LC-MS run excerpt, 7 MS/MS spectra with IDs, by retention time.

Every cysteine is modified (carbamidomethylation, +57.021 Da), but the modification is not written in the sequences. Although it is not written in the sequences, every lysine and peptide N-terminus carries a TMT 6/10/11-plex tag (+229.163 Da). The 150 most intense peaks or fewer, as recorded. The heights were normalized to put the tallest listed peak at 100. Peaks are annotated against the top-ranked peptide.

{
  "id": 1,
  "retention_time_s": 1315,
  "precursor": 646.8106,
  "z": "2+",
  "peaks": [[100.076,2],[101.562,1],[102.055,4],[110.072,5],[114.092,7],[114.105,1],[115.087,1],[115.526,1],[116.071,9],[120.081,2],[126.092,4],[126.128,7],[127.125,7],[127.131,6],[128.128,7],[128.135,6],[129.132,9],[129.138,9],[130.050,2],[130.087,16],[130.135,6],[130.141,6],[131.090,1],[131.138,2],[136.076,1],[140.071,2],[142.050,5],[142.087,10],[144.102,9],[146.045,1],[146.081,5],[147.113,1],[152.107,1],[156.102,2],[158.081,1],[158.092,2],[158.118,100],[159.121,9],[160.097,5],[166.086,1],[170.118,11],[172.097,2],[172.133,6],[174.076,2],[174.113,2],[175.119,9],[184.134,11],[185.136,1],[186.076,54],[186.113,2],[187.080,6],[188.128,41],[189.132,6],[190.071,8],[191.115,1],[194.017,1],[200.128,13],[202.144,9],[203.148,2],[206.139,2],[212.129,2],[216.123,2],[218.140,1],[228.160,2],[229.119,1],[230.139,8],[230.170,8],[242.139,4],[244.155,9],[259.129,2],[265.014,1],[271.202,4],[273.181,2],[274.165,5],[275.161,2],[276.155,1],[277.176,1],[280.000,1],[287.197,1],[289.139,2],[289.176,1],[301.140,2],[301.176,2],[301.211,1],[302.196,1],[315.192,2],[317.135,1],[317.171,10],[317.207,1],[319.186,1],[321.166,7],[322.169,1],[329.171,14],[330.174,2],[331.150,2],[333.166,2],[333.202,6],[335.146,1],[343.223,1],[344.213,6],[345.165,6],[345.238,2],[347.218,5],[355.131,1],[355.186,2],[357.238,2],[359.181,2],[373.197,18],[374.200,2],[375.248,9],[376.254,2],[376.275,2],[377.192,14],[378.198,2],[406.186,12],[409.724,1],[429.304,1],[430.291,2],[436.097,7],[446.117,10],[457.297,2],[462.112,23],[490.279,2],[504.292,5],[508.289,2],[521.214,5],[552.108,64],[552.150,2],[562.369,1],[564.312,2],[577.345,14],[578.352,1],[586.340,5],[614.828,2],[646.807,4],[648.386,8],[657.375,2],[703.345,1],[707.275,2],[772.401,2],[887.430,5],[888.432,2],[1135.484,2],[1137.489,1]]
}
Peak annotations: 175.12 = y1 +R, 335.15 = y2 +C, 406.19 = y3 +A, 521.21 = y4 +D, 707.28 = y6 +AD, 344.21 = b1 +N, 457.30 = b2 +L, 586.34 = b3 +E, 657.38 = b4 +A, 772.40 = b5 +D, 887.43 = b6 +D, 158.09 = y1-NH3, 429.30 = a2, 646.81 = parent++, 102.06 = imm. E, 230.17 = intact tag, 126.13 = reporter, 127.13 = reporter, 127.13 = reporter, 128.13 = reporter, 128.14 = reporter, 129.13 = reporter, 129.14 = reporter, 130.14 = reporter, 130.14 = reporter, 131.14 = reporter, 888.43 = b6 isotope
Best hit: NLEADDACR
Chance of being right: 90%

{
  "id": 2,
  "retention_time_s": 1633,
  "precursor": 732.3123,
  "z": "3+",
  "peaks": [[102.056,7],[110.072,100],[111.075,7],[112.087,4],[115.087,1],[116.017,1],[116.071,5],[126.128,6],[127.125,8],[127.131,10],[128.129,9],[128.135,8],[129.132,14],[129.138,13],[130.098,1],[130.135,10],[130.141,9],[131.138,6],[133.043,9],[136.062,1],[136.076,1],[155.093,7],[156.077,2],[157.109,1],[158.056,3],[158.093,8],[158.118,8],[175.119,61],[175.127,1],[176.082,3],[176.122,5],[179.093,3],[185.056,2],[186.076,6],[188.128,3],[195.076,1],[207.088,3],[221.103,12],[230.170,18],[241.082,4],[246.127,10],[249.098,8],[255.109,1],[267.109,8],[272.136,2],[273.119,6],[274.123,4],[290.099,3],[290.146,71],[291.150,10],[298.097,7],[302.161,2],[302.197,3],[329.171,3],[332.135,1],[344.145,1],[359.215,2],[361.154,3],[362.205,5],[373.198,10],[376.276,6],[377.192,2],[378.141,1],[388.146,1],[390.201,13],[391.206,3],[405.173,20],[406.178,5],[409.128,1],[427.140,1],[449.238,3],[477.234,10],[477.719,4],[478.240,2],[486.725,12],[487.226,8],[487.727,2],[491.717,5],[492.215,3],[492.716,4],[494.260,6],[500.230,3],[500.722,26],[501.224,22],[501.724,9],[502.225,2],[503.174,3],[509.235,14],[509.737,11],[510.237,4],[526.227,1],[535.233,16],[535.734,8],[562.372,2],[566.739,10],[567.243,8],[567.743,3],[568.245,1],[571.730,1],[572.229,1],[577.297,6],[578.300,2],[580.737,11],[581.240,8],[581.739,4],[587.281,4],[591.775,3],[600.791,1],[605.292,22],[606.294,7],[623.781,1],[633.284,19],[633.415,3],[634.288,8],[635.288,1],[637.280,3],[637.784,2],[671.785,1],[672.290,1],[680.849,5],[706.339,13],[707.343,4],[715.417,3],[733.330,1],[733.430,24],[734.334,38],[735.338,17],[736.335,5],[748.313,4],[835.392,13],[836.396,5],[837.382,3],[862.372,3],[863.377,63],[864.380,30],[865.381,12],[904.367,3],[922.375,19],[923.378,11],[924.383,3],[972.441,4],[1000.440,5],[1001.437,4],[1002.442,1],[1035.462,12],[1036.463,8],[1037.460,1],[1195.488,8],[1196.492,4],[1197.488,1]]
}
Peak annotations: 175.12 = y1 +R, 290.15 = y2 +D, 405.17 = y3 +D, 633.28 = y5 +LD, 748.31 = y6 +D, 922.38 = y8 +SS, 1035.46 = y9 +L, 1195.49 = y10 +C, 390.20 = b1 +C, 477.23 = b2 +S, 605.29 = b3 +Q, 734.33 = b4 +E, 863.38 = b5 +E, 1000.44 = b6 +H, 500.72 = b6++, 580.74 = b7++ +C, 637.28 = b8++ +L, 157.11 = y1-H2O, 158.09 = y1-NH3, 272.14 = y2-H2O, 273.12 = y2-NH3, 388.15 = y3-NH3, 503.17 = y4-NH3, 904.37 = y8-H2O, 587.28 = b3-H2O, 491.72 = b6-H2O++, 571.73 = b7-H2O++, 572.23 = b7-NH3++, 671.79 = b9-H2O++, 362.21 = a1, 449.24 = a2, 577.30 = a3, 706.34 = a4, 972.44 = a6, 246.13 = internal-CL-CO, 249.10 = internal-EH-H2O, 267.11 = internal-EH, 274.12 = internal-CL, 290.10 = internal-SSD, 298.10 = internal-HC, 344.15 = internal-DLD, 361.15 = internal-CLS, 409.13 = internal-EHC-H2O, 427.14 = internal-EHC, 102.06 = imm. E, 110.07 = imm. H, 112.09 = imm. R-NH3, 133.04 = imm. C(cam), 230.17 = intact tag, 126.13 = reporter, 127.13 = reporter, 127.13 = reporter, 128.13 = reporter, 128.14 = reporter, 129.13 = reporter, 129.14 = reporter, 130.14 = reporter, 130.14 = reporter, 131.14 = reporter, 111.08 = imm. H isotope, 176.12 = y1 isotope, 291.15 = y2 isotope, 391.21 = b1 isotope, 406.18 = y3 isotope, 478.24 = b2 isotope, 492.22 = b6-H2O++ isotope, 492.72 = b6-H2O++ 2nd isotope, 501.22 = b6++ isotope, 501.72 = b6++ 2nd isotope, 502.23 = b6++ 3rd isotope, 578.30 = a3 isotope, 581.24 = b7++ isotope, 581.74 = b7++ 2nd isotope, 606.29 = b3 isotope, 634.29 = y5 isotope, 635.29 = y5 2nd isotope, 637.78 = b8++ isotope, 672.29 = b9-H2O++ isotope, 707.34 = a4 isotope, 735.34 = b4 isotope, 864.38 = b5 isotope, 865.38 = b5 2nd isotope, 923.38 = y8 isotope, 924.38 = y8 2nd isotope, 1001.44 = b6 isotope, 1002.44 = b6 2nd isotope, 1036.46 = y9 isotope, 1037.46 = y9 2nd isotope, 1196.49 = y10 isotope, 1197.49 = y10 2nd isotope
Best hit: CSQEEHCLSSDLDDDR
Chance of being right: 99%

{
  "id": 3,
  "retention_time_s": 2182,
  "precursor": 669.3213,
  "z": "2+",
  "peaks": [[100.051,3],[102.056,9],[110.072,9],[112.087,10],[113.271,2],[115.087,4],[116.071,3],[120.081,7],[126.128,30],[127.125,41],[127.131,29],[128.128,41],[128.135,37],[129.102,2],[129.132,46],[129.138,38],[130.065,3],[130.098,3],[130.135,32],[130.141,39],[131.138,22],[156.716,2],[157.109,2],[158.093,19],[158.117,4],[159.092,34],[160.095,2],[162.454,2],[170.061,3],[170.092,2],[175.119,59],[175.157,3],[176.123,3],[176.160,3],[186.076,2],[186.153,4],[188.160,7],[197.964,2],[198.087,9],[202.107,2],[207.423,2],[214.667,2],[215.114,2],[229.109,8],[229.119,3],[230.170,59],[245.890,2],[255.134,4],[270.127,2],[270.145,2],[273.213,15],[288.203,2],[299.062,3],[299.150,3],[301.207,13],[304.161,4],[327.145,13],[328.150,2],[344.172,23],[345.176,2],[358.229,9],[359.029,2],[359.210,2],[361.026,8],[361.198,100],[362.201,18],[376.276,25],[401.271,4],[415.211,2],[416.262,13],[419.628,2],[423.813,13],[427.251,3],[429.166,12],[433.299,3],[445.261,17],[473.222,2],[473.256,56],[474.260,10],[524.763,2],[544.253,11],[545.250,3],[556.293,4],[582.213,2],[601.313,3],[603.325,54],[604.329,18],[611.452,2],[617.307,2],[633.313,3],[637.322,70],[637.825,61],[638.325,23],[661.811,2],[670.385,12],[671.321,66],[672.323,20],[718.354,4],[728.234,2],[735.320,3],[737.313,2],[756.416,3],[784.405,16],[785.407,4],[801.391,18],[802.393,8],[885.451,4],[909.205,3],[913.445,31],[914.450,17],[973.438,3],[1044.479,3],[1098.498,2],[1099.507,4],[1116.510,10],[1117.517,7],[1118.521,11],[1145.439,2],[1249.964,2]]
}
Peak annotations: 175.12 = y1 +R, 361.20 = y2 +W, 603.33 = y4 +LE, 718.35 = y5 +D, 301.21 = b1 +A, 358.23 = b2 +G, 473.26 = b3 +D, 735.32 = b5 +M[Oxidation]D, 157.11 = y1-H2O, 158.09 = y1-NH3, 344.17 = y2-NH3, 801.39 = y6-CH4SO, 973.44 = y8-CH4SO, 556.29 = b4-CH4SO, 671.32 = b5-CH4SO, 784.41 = b6-CH4SO, 913.45 = b7-CH4SO, 273.21 = a1, 445.26 = a3, 637.32 = parent-CH4SO++, 229.12 = internal-DL, 102.06 = imm. E, 112.09 = imm. R-NH3, 159.09 = imm. W, 230.17 = intact tag, 126.13 = reporter, 127.13 = reporter, 127.13 = reporter, 128.13 = reporter, 128.14 = reporter, 129.13 = reporter, 129.14 = reporter, 130.14 = reporter, 130.14 = reporter, 131.14 = reporter, 160.10 = imm. W isotope, 176.12 = y1 isotope, 345.18 = y2-NH3 isotope, 362.20 = y2 isotope, 474.26 = b3 isotope, 604.33 = y4 isotope, 637.83 = parent-CH4SO++ isotope, 638.33 = parent-CH4SO++ 2nd isotope, 672.32 = b5-CH4SO isotope, 785.41 = b6-CH4SO isotope, 802.39 = y6-CH4SO isotope, 914.45 = b7-CH4SO isotope
Best hit: AGDM[Oxidation]DLEWR
Chance of being right: 99%

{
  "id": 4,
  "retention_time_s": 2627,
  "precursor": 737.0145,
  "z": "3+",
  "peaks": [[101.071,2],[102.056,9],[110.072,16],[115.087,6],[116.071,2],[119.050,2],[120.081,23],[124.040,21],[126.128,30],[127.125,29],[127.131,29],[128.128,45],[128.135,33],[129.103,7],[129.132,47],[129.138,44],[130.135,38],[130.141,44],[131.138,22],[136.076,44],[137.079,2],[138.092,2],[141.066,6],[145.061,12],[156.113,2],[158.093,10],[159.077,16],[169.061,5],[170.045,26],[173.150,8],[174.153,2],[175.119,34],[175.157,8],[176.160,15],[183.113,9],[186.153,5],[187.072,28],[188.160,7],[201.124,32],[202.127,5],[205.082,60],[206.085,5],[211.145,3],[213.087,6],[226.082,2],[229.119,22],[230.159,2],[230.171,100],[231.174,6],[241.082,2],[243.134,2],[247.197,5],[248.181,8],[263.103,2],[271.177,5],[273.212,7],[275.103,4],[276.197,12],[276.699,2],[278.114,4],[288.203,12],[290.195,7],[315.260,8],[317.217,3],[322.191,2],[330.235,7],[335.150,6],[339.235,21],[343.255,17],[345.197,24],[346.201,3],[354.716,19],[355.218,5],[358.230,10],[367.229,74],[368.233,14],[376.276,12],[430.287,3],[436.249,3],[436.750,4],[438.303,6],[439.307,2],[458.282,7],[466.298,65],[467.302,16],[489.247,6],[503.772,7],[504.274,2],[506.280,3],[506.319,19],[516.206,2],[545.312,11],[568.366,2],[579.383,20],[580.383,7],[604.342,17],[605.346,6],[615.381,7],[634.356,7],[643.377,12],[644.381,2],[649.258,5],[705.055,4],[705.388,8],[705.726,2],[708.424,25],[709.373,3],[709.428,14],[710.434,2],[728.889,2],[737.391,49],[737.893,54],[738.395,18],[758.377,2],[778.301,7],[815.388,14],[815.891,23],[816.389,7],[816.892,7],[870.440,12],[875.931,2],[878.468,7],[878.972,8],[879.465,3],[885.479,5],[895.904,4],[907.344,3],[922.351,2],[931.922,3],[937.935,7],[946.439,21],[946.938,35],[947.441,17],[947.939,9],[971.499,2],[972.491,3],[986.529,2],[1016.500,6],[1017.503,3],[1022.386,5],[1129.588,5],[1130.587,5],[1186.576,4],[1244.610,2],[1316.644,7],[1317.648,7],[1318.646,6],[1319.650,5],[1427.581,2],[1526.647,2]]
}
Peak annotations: 205.08 = y2 +DA, 367.23 = b1 +H, 466.30 = b2 +V, 579.38 = b3 +L, 290.20 = b3++, 708.42 = b4 +E, 354.72 = b4++, 436.25 = b5++ +Y, 815.39 = b11++, 946.44 = b13++ +FD, 187.07 = y2-H2O, 339.24 = a1, 438.30 = a2, 516.21 = internal-ERDD, 102.06 = imm. E, 110.07 = imm. H, 120.08 = imm. F, 136.08 = imm. Y, 230.17 = intact tag, 126.13 = reporter, 127.13 = reporter, 127.13 = reporter, 128.13 = reporter, 128.14 = reporter, 129.13 = reporter, 129.14 = reporter, 130.14 = reporter, 130.14 = reporter, 131.14 = reporter, 137.08 = imm. Y isotope, 206.09 = y2 isotope, 231.17 = intact tag isotope, 355.22 = b4++ isotope, 368.23 = b1 isotope, 439.31 = a2 isotope, 467.30 = b2 isotope, 580.38 = b3 isotope, 709.43 = b4 isotope, 710.43 = b4 2nd isotope, 815.89 = b11++ isotope, 816.39 = b11++ 2nd isotope, 816.89 = b11++ 3rd isotope, 946.94 = b13++ isotope, 947.44 = b13++ 2nd isotope, 947.94 = b13++ 3rd isotope
Best hit: HVLEYNEERDDFDLDA
Chance of being right: 99%

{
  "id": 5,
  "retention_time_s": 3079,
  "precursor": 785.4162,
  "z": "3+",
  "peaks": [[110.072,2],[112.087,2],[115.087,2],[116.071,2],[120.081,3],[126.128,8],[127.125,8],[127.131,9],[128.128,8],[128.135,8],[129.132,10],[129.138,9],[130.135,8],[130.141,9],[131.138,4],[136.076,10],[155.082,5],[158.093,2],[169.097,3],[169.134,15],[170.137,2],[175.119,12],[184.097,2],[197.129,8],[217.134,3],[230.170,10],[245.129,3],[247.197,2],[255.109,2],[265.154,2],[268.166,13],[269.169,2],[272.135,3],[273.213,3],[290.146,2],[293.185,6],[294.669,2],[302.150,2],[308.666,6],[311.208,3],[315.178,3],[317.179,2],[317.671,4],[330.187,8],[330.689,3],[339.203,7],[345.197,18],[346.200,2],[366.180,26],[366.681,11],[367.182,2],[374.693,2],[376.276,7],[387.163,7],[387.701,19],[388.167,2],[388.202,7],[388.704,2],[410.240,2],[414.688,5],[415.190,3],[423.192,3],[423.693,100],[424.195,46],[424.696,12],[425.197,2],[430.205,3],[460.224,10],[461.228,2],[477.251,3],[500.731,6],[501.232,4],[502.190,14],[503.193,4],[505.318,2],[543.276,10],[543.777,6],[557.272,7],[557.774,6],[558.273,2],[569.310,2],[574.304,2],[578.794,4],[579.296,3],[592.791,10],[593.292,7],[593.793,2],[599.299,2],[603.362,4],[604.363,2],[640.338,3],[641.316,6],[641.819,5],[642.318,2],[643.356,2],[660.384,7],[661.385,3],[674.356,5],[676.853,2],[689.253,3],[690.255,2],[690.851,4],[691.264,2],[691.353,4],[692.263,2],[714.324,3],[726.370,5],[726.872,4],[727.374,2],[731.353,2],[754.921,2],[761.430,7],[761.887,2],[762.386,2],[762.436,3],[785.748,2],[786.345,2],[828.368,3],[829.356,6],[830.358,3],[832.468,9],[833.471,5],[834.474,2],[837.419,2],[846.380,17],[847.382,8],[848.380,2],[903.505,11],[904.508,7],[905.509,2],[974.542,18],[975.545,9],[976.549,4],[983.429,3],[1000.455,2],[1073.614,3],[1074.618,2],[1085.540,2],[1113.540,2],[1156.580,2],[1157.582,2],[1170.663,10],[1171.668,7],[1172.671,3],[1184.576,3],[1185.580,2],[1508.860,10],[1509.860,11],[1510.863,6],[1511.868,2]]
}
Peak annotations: 175.12 = y1 +R, 603.36 = y5, 660.38 = y6 +G, 761.43 = y7 +T, 832.47 = y8 +A, 903.51 = y9 +A, 974.54 = y10 +A, 1073.61 = y11 +V, 1170.66 = y12 +P, 1508.86 = y16, 345.20 = b1 +D, 460.22 = b2 +D, 308.67 = b3++ +R, 731.35 = b4 +D, 366.18 = b4++, 846.38 = b5 +D, 423.69 = b5++, 1000.46 = b7 +PG, 500.73 = b7++, 1113.54 = b8 +L, 557.27 = b8++, 1184.58 = b9 +A, 592.79 = b9++, 641.32 = b10++ +P, 690.85 = b11++ +V, 726.37 = b12++ +A, 761.89 = b13++ +A, 158.09 = y1-NH3, 643.36 = y6-NH3, 599.30 = b3-NH3, 714.32 = b4-NH3, 828.37 = b5-H2O, 829.36 = b5-NH3, 414.69 = b5-H2O++, 983.43 = b7-NH3, 1085.54 = a8, 1156.58 = a9, 155.08 = internal-PG, 169.10 = internal-AP, 169.13 = internal-PV-CO, 197.13 = internal-PV, 217.13 = internal-PF-CO, 245.13 = internal-PF, 268.17 = internal-PGL, 272.14 = internal-DR, 302.15 = internal-GPF, 339.20 = internal-PGLA, 387.16 = internal-DRD, 410.24 = internal-PVAAA, 502.19 = internal-DRDD, 112.09 = imm. R-NH3, 120.08 = imm. F, 230.17 = intact tag, 126.13 = reporter, 127.13 = reporter, 127.13 = reporter, 128.13 = reporter, 128.14 = reporter, 129.13 = reporter, 129.14 = reporter, 130.14 = reporter, 130.14 = reporter, 131.14 = reporter, 170.14 = internal-PV-CO isotope, 269.17 = internal-PGL isotope, 346.20 = b1 isotope, 366.68 = b4++ isotope, 367.18 = b4++ 2nd isotope, 388.17 = internal-DRD isotope, 415.19 = b5-H2O++ isotope, 424.20 = b5++ isotope, 424.70 = b5++ 2nd isotope, 425.20 = b5++ 3rd isotope, 461.23 = b2 isotope, 501.23 = b7++ isotope, 503.19 = internal-DRDD isotope, 557.77 = b8++ isotope, 558.27 = b8++ 2nd isotope, 593.29 = b9++ isotope, 593.79 = b9++ 2nd isotope, 604.36 = y5 isotope, 641.82 = b10++ isotope, 642.32 = b10++ 2nd isotope, 661.39 = y6 isotope, 691.35 = b11++ isotope, 726.87 = b12++ isotope, 727.37 = b12++ 2nd isotope, 762.39 = b13++ isotope, 762.44 = y7 isotope, 830.36 = b5-NH3 isotope, 833.47 = y8 isotope, 834.47 = y8 2nd isotope, 847.38 = b5 isotope, 848.38 = b5 2nd isotope, 904.51 = y9 isotope, 905.51 = y9 2nd isotope, 975.55 = y10 isotope, 976.55 = y10 2nd isotope, 1074.62 = y11 isotope, 1157.58 = a9 isotope, 1171.67 = y12 isotope, 1172.67 = y12 2nd isotope, 1185.58 = b9 isotope, 1509.86 = y16 isotope, 1510.86 = y16 2nd isotope, 1511.87 = y16 3rd isotope
Best hit: DDRDDPGLAPVAAATGPFLAR
Chance of being right: 99%

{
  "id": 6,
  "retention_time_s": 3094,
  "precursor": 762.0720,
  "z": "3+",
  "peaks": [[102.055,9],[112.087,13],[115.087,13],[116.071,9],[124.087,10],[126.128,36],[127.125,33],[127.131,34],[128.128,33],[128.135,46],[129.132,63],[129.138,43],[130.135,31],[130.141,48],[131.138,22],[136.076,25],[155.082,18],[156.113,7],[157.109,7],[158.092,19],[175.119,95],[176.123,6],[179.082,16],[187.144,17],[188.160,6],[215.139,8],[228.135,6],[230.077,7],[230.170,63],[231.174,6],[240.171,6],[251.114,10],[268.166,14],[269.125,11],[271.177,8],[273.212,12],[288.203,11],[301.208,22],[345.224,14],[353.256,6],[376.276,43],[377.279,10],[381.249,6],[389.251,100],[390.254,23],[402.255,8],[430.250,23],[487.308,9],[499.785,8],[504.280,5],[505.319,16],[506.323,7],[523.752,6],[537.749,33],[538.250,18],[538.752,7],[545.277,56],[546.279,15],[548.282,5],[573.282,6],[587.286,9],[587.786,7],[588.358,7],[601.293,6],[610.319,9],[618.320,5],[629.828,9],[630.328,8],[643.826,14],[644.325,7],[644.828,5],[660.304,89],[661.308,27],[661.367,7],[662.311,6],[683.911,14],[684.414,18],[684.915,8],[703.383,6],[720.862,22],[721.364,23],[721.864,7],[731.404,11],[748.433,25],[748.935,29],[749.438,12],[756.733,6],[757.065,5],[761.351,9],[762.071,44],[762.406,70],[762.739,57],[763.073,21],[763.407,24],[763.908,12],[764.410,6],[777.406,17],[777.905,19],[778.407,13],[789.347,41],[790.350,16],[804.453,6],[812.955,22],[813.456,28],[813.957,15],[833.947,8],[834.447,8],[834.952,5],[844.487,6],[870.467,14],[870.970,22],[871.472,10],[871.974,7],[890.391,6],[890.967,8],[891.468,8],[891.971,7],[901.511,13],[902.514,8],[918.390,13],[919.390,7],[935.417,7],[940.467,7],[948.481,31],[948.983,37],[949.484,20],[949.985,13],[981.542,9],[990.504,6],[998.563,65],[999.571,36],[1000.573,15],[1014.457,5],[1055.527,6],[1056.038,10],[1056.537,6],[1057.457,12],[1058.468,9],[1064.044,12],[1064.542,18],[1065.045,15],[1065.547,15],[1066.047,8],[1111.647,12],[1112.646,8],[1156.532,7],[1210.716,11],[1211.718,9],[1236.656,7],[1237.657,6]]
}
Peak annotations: 175.12 = y1 +R, 288.20 = y2 +L, 389.25 = y3 +T, 504.28 = y4 +D, 618.32 = y5 +N, 731.40 = y6 +L, 844.49 = y7 +I, 901.51 = y8 +G, 998.56 = y9 +P, 499.79 = y9++, 1111.65 = y10 +L, 1210.72 = y11 +V, 683.91 = y12++ +R, 748.43 = y13++ +E, 812.96 = y14++ +E, 870.47 = y15++ +D, 301.21 = b1 +A, 430.25 = b2 +E, 545.28 = b3 +D, 660.30 = b4 +D, 789.35 = b5 +E, 918.39 = b6 +E, 537.75 = b7++ +R, 587.29 = b8++ +V, 643.83 = b9++ +L, 720.86 = b11++ +PG, 777.41 = b12++ +I, 833.95 = b13++ +L, 890.97 = b14++ +N, 948.48 = b15++ +D, 157.11 = y1-H2O, 158.09 = y1-NH3, 271.18 = y2-NH3, 601.29 = y5-NH3, 981.54 = y9-NH3, 1057.46 = b7-NH3, 1156.53 = b8-NH3, 273.21 = a1, 402.26 = a2, 761.35 = a5, 890.39 = a6, 762.07 = parent+++, 155.08 = internal-PG, 187.14 = internal-TL-CO, 215.14 = internal-TL, 228.14 = internal-LN, 230.08 = internal-ND, 268.17 = internal-LPG, 381.25 = internal-LPGI, 610.32 = internal-PGILND, 102.06 = imm. E, 112.09 = imm. R-NH3, 230.17 = intact tag, 126.13 = reporter, 127.13 = reporter, 127.13 = reporter, 128.13 = reporter, 128.14 = reporter, 129.13 = reporter, 129.14 = reporter, 130.14 = reporter, 130.14 = reporter, 131.14 = reporter, 176.12 = y1 isotope, 231.17 = intact tag isotope, 390.25 = y3 isotope, 538.25 = b7++ isotope, 538.75 = b7++ 2nd isotope, 546.28 = b3 isotope, 587.79 = b8++ isotope, 644.33 = b9++ isotope, 644.83 = b9++ 2nd isotope, 661.31 = b4 isotope, 662.31 = b4 2nd isotope, 684.41 = y12++ isotope, 684.92 = y12++ 2nd isotope, 721.36 = b11++ isotope, 721.86 = b11++ 2nd isotope, 748.94 = y13++ isotope, 749.44 = y13++ 2nd isotope, 762.41 = parent+++ isotope, 762.74 = parent+++ 2nd isotope, 763.07 = parent+++ 3rd isotope, 777.91 = b12++ isotope, 778.41 = b12++ 2nd isotope, 790.35 = b5 isotope, 813.46 = y14++ isotope, 813.96 = y14++ 2nd isotope, 834.45 = b13++ isotope, 834.95 = b13++ 2nd isotope, 870.97 = y15++ isotope, 871.47 = y15++ 2nd isotope, 871.97 = y15++ 3rd isotope, 891.47 = b14++ isotope, 891.97 = b14++ 2nd isotope, 902.51 = y8 isotope, 919.39 = b6 isotope, 948.98 = b15++ isotope, 949.48 = b15++ 2nd isotope, 949.99 = b15++ 3rd isotope, 999.57 = y9 isotope, 1000.57 = y9 2nd isotope, 1058.47 = b7-NH3 isotope, 1112.65 = y10 isotope, 1211.72 = y11 isotope
Best hit: AEDDEERVLPGILNDTLR
Chance of being right: 99%

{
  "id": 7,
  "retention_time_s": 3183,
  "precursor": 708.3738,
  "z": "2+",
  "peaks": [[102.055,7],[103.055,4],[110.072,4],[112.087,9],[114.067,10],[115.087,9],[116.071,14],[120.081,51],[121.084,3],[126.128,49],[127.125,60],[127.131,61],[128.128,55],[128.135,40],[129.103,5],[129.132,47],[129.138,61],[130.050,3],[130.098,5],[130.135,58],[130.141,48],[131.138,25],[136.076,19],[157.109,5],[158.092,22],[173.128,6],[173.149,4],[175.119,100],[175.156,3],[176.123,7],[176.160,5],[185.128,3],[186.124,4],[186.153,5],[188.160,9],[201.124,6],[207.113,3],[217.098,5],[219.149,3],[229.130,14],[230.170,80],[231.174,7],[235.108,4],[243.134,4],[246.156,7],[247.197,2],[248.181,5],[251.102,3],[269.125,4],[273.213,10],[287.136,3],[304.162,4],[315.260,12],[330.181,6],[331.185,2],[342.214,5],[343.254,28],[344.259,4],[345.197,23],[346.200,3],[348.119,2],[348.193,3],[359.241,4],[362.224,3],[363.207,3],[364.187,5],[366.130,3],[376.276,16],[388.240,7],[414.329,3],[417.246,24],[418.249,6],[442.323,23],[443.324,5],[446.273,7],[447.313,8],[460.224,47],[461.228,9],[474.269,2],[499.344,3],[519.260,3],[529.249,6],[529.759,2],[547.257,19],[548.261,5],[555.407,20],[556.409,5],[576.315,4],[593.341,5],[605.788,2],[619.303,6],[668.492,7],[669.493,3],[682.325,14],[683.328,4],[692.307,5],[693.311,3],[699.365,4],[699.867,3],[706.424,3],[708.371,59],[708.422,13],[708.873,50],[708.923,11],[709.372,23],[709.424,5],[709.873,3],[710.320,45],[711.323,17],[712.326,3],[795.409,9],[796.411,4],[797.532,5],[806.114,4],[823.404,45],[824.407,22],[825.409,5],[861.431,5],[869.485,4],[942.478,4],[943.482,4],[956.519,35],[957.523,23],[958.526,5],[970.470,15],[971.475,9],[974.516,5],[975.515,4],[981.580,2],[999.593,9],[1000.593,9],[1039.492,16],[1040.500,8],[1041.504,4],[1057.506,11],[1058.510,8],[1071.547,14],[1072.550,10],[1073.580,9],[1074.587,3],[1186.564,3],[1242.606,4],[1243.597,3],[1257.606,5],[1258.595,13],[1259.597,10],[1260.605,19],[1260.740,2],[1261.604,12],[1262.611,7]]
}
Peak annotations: 175.12 = y1 +R, 246.16 = y2 +A, 359.24 = y3 +L, 446.27 = y4 +S, 593.34 = y5 +F, 706.42 = y6 +L, 869.49 = y7 +Y, 956.52 = y8 +S, 1071.55 = y9 +D, 345.20 = b1 +D, 460.22 = b2 +D, 547.26 = b3 +S, 710.32 = b4 +Y, 823.40 = b5 +L, 970.47 = b6 +F, 1057.51 = b7 +S, 157.11 = y1-H2O, 158.09 = y1-NH3, 229.13 = y2-NH3, 342.21 = y3-NH3, 576.32 = y5-NH3, 529.25 = b3-H2O, 692.31 = b4-H2O, 1039.49 = b7-H2O, 519.26 = a3, 682.33 = a4, 795.41 = a5, 942.48 = a6, 699.37 = parent-H2O++, 708.37 = parent++, 173.13 = internal-SL-CO, 185.13 = internal-LA, 201.12 = internal-SL, 207.11 = internal-FS-CO, 217.10 = internal-FS-H2O, 235.11 = internal-FS, 251.10 = internal-SY, 330.18 = internal-LFS-H2O, 348.12 = internal-DSY-H2O, 348.19 = internal-LFS, 364.19 = internal-SYL, 366.13 = internal-DSY, 112.09 = imm. R-NH3, 120.08 = imm. F, 136.08 = imm. Y, 230.17 = intact tag, 126.13 = reporter, 127.13 = reporter, 127.13 = reporter, 128.13 = reporter, 128.14 = reporter, 129.13 = reporter, 129.14 = reporter, 130.14 = reporter, 130.14 = reporter, 131.14 = reporter, 121.08 = imm. F isotope, 176.12 = y1 isotope, 231.17 = intact tag isotope, 331.19 = internal-LFS-H2O isotope, 346.20 = b1 isotope, 461.23 = b2 isotope, 548.26 = b3 isotope, 683.33 = a4 isotope, 693.31 = b4-H2O isotope, 699.87 = parent-H2O++ isotope, 708.87 = parent++ isotope, 709.37 = parent++ 2nd isotope, 709.87 = parent++ 3rd isotope, 711.32 = b4 isotope, 712.33 = b4 2nd isotope, 796.41 = a5 isotope, 824.41 = b5 isotope, 825.41 = b5 2nd isotope, 943.48 = a6 isotope, 957.52 = y8 isotope, 958.53 = y8 2nd isotope, 971.48 = b6 isotope, 1040.50 = b7-H2O isotope, 1041.50 = b7-H2O 2nd isotope, 1058.51 = b7 isotope, 1072.55 = y9 isotope
Best hit: DDSYLFSLAR
Chance of being right: 99%

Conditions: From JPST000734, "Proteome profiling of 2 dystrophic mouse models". Sampled organism(s): Mus musculus. Recorded for this sample: strain: C57BL/6 background; material: tibialis anterior muscle; health: mixed: healthy and Duchenne muscular dystrophy models; multiplexed genotypes: wild type, mdx, mdx52 (3 mice each); fraction: IEF fraction 15. Peptides were generated by digestion with trypsin. The spectra come from Q Exactive, and fragmentation was by HCD.